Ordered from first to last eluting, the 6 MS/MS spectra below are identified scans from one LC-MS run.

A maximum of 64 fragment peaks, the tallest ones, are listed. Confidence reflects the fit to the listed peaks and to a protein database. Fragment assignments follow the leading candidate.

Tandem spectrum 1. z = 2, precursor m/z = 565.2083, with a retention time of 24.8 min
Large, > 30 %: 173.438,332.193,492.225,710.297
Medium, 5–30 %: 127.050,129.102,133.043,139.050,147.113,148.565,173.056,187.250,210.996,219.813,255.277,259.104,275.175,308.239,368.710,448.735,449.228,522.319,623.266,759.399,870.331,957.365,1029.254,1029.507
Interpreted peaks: 147.113 -> y1 +K; 275.175 -> y2 +Q; 332.193 -> y3 +G; 492.225 -> y4 +C(cam); 623.266 -> y5 +M; 710.297 -> y6 +S; 870.331 -> y7 +C(cam); 957.365 -> y8 +S; 173.056 -> b2 +GD; 129.102 -> y1-H2O; 133.043 -> immonium C(cam)
Leading candidate: GDSC(cam)SMC(cam)GQK [firm, 99%]

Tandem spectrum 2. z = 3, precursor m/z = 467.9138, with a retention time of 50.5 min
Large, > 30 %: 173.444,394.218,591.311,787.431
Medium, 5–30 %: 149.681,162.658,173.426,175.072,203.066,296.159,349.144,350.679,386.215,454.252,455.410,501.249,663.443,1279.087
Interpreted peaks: 454.252 -> y4; 591.311 -> y5 +H; 296.159 -> y5 2+; 787.431 -> y7 +PV; 394.218 -> y7 2+; 203.066 -> b2 +DS; 175.072 -> a2
Leading candidate: DSLDALPVHHAAR [good, 90%]

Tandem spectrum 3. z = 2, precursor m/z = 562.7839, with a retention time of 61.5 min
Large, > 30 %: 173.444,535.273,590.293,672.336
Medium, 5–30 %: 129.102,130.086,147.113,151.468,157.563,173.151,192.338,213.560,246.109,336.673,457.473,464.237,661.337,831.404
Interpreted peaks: 147.113 -> y1 +K; 464.237 -> y4 +STE; 535.273 -> y5 +A; 672.336 -> y6 +H; 336.673 -> y6 2+; 590.293 -> b5; 661.337 -> b6 +A; 129.102 -> y1-H2O; 130.086 -> y1-NH3; 831.404 -> b8-H2O
Leading candidate: (pyro)-QDLIHASTEK [good, 90%]

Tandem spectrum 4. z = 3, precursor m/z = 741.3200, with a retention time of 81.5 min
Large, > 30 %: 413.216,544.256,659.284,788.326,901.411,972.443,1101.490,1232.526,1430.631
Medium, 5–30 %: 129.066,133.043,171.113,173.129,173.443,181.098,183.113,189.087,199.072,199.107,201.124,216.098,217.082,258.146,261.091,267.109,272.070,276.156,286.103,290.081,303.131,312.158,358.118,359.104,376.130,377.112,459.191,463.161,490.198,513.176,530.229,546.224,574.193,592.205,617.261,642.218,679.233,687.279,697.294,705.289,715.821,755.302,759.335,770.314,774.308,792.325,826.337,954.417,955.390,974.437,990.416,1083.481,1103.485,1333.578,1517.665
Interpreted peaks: 276.156 -> y2 +EK; 413.216 -> y3 +H; 544.256 -> y4 +M; 659.284 -> y5 +D; 788.326 -> y6 +E; 901.411 -> y7 +I; 972.443 -> y8 +A; 1101.490 -> y9 +E; 1232.526 -> y10 +M; 1333.578 -> y11 +T; 1430.631 -> y12 +P; 715.821 -> y12 2+; 1517.665 -> y13 +S; 759.335 -> y13 2+; 201.124 -> b2 +LS; 490.198 -> b4 +EC(cam); 705.289 -> b6 +SQ; 792.325 -> b7 +S; 990.416 -> b9 +PT; 258.146 -> y2-H2O; 770.314 -> y6-H2O; 1083.481 -> y9-H2O; 183.113 -> b2-H2O; 312.158 -> b3-H2O; 687.279 -> b6-H2O; 774.308 -> b7-H2O; 173.129 -> a2; 171.113 -> int. PT-CO; 181.098 -> int. PT-H2O; 189.087 -> int. SE-CO; 199.072 -> int. SE-H2O; 199.107 -> int. PT; 216.098 -> int. SQ; 217.082 -> int. SE; 261.091 -> int. ME; 267.109 -> int. HE; 272.070 -> int. EC(cam)-H2O; 290.081 -> int. EC(cam); 303.131 -> int. SQS; 358.118 -> int. C(cam)SQ-H2O; 359.104 -> int. SEC(cam)-H2O; 376.130 -> int. C(cam)SQ; 377.112 -> int. SEC(cam); 459.191 -> int. PTME; 463.161 -> int. C(cam)SQS; 513.176 -> int. EDMH; 530.229 -> int. PTMEA; 133.043 -> immonium C(cam)
Leading candidate: LSEC(cam)SQSPTMEAIEDMHEK [firm, 99%]

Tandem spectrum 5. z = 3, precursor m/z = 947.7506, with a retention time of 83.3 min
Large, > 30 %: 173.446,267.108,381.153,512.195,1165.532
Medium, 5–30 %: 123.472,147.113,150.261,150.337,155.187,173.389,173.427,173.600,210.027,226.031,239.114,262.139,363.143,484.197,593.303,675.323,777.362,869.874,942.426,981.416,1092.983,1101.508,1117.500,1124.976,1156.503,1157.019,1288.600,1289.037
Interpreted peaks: 147.113 -> y1 +K; 262.139 -> y2 +D; 593.303 -> y5 +SML; 675.323 -> y11 2+; 1165.532 -> y20 2+; 267.108 -> b2 +HE; 381.153 -> b3 +N; 512.195 -> b4 +M; 1124.976 -> b19 2+; 1156.503 -> y20-H2O 2+; 1157.019 -> y20-NH3 2+; 363.143 -> b3-H2O; 239.114 -> a2; 484.197 -> a4
Leading candidate: HENMPPQVEADEDIRDEQDSMLDK [good, 90%]

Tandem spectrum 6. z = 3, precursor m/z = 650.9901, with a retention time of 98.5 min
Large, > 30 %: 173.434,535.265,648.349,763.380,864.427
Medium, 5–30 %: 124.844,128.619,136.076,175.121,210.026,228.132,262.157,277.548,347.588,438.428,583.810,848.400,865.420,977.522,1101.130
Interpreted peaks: 175.121 -> y1 +R; 535.265 -> y4 +SIC(cam); 648.349 -> y5 +I; 763.380 -> y6 +D; 864.427 -> y7 +T; 977.522 -> y8 +L
Leading candidate: KLNC(cam)WGSQLTDISIC(cam)R [good, 90%]

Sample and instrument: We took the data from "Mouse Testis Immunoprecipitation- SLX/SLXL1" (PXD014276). organism=Mus musculus. enzyme=trypsin. Fragmentation: HCD.